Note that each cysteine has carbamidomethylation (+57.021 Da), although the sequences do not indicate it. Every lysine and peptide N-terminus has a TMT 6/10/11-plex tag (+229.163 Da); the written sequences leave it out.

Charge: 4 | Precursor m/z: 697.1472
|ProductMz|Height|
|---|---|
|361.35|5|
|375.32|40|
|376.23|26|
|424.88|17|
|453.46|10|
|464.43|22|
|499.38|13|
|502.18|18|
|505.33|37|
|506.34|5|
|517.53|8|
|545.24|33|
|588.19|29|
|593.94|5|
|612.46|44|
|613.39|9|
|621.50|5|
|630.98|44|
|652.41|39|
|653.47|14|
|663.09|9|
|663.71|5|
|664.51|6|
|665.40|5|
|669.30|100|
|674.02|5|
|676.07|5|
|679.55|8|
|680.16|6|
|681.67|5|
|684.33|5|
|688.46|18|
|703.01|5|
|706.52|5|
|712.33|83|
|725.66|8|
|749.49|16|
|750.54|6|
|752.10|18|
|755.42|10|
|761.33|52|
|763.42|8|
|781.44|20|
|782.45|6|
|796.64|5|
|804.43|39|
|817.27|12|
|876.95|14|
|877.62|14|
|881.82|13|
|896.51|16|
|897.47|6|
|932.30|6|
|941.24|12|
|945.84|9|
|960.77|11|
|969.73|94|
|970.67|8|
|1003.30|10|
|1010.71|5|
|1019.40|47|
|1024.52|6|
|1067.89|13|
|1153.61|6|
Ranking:
1. LGVLHVGQKLEEQDEFEK (0.99)
Modified residues: only the fixed ones; Molecular formula: C117[13C]12H208N27[15N]3O37; Error: -1.2 ppm; Explained intensity: 81%; Bonds covered: 15 of 17; Protein match: Phosphatidylinositol-3-phosphatase SAC1 (Sacm1l, Q9ES21)
Ions assigned:
m/z 375.32: b5^2
m/z 424.88: b6^2
m/z 453.46: b7^2
m/z 464.43: b9^3
m/z 499.38: b3
m/z 502.18: b10^3
m/z 505.33: y2
m/z 506.34: y2 13C
m/z 545.24: b11^3
m/z 588.19: b12^3
m/z 612.46: b4
m/z 613.39: b4 13C
m/z 630.98: b13^3
m/z 652.41: y3
m/z 653.47: y3 13C
m/z 669.30: b14^3
m/z 712.33: b15^3
m/z 749.49: b5
m/z 750.54: b5 13C
m/z 761.33: b16^3
m/z 781.44: y4
m/z 782.45: y4 13C
m/z 804.43: b17^3
m/z 817.27: b11^2
m/z 876.95: y10^2
m/z 881.82: b12^2
m/z 896.51: y5
m/z 897.47: y5 13C
m/z 941.24: y11^2
m/z 945.84: b13^2
m/z 969.73: y12^2
m/z 1003.30: b14^2
m/z 1019.40: y13^2
m/z 1024.52: y6
m/z 1067.89: b15^2
m/z 1153.61: y7

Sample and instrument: Species of origin: Rattus norvegicus. Protease for the digest: trypsin. Acquisition: CID on Orbitrap Fusion Lumos. Fragments were measured at unit resolution, so match them within 0.5 m/z.